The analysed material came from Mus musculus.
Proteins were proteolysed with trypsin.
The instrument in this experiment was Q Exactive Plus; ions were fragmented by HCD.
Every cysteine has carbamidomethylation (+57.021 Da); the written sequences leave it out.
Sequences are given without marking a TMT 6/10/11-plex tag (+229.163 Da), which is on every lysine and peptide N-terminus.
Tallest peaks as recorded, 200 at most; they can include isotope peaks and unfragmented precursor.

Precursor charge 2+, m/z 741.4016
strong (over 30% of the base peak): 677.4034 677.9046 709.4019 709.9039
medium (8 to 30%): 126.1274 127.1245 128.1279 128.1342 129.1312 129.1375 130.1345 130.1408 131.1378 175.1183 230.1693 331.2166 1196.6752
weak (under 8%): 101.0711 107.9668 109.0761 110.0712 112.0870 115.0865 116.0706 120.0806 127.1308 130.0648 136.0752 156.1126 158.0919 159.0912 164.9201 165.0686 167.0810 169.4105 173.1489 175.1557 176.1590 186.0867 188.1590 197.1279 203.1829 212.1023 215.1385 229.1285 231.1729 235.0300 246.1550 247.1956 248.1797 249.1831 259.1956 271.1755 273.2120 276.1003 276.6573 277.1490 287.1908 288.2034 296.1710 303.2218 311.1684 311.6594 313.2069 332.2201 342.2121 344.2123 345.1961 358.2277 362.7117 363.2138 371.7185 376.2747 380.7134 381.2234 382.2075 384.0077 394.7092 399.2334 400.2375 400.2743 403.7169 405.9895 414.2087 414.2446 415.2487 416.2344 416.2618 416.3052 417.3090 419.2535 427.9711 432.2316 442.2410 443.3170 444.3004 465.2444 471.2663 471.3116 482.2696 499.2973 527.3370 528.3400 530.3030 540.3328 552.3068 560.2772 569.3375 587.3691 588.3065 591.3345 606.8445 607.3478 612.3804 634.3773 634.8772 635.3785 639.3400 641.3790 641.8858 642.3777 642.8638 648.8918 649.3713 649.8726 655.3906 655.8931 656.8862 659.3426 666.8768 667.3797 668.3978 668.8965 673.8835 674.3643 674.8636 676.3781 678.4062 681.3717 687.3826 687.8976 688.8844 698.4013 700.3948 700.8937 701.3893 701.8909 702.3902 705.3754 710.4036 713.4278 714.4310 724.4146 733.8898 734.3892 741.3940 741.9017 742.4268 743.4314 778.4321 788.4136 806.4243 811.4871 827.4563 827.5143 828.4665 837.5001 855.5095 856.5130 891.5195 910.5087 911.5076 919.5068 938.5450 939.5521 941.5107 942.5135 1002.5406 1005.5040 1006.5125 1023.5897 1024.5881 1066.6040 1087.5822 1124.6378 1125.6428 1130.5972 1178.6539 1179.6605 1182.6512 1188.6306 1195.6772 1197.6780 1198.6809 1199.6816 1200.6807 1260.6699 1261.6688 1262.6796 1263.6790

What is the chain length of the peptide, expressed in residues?
10 residues.

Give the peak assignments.
175.1183,y1
288.2034,y2
416.2618,y3
676.3781,y5
331.2166,b1
444.3004,b2
591.3345,b3
705.3754,b4
806.4243,b5
919.5068,b6
158.0919,y1-NH3
271.1755,y2-NH3
399.2334,y3-NH3
499.2973,y4-CH4SO
612.3804,y5-CH4SO
713.4278,y6-CH4SO
1087.5822,y9-CH4SO
527.3370,b3-CH4SO
641.3790,b4-CH4SO
742.4268,b5-CH4SO
788.4136,b5-H2O
855.5095,b6-CH4SO
1002.5406,b7-CH4SO
1130.5972,b8-CH4SO
303.2218,a1
416.3052,a2
778.4321,a5
891.5195,a6
709.4019,precursor-CH4SO(2+)
101.0711,immonium Q
112.0870,immonium R-NH3
230.1693,whole tag
126.1274,reporter ion
127.1245,reporter ion
127.1308,reporter ion
128.1279,reporter ion
128.1342,reporter ion
129.1312,reporter ion
129.1375,reporter ion
130.1345,reporter ion
130.1408,reporter ion
131.1378,reporter ion
231.1729,whole tag isotope
332.2201,b1 isotope
400.2375,y3-NH3 isotope
417.3090,a2 isotope
528.3400,b3-CH4SO isotope
709.9039,precursor-CH4SO(2+) isotope
710.4036,precursor-CH4SO(2+) 2nd isotope
743.4314,b5-CH4SO isotope
856.5130,b6-CH4SO isotope

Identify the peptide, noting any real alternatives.
TLM[Oxidation]NTIM[Oxidation]QLR
Estimated probability: 99%
Other possibilities: -

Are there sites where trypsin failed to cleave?
No missed cleavages.